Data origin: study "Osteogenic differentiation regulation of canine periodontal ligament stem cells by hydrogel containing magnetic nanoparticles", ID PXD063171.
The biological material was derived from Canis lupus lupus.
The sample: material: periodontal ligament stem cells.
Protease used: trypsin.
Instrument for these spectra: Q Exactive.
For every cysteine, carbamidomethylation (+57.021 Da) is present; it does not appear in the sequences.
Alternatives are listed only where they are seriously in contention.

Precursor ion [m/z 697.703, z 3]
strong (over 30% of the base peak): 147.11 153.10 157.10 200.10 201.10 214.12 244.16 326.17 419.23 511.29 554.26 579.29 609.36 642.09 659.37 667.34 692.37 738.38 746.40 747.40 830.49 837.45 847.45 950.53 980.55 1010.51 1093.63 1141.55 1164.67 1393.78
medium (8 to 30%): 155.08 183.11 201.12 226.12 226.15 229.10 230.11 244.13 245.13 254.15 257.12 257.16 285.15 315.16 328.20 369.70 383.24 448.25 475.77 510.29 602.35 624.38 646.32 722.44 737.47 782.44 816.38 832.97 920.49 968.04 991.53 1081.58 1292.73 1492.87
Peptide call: PMPLDIAVIMYTSGSTGLPK, very strong
Modifications: none; Calculated mass: 2090.0792 Da; Share of listed intensity explained: 43%; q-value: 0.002; Organism: Canis lupus; Residues whose order the peaks leave open: P1-M2, P3-D5, S15-L18
Assigned peaks: 147.11 -> y1; 201.10 -> a2; 226.15 -> y2-H2O; 229.10 -> b2; 244.16 -> y2; 326.17 -> internal PLD; 510.29 -> internal PLDIA; 554.26 -> b5; 602.35 -> y6; 609.36 -> internal PLDIAV; 659.37 -> y7; 667.34 -> b6; 738.38 -> b7; 746.40 -> y8; 837.45 -> b8; 847.45 -> y9; 950.53 -> b9; 1010.51 -> y10; 1081.58 -> b10; 1141.55 -> y11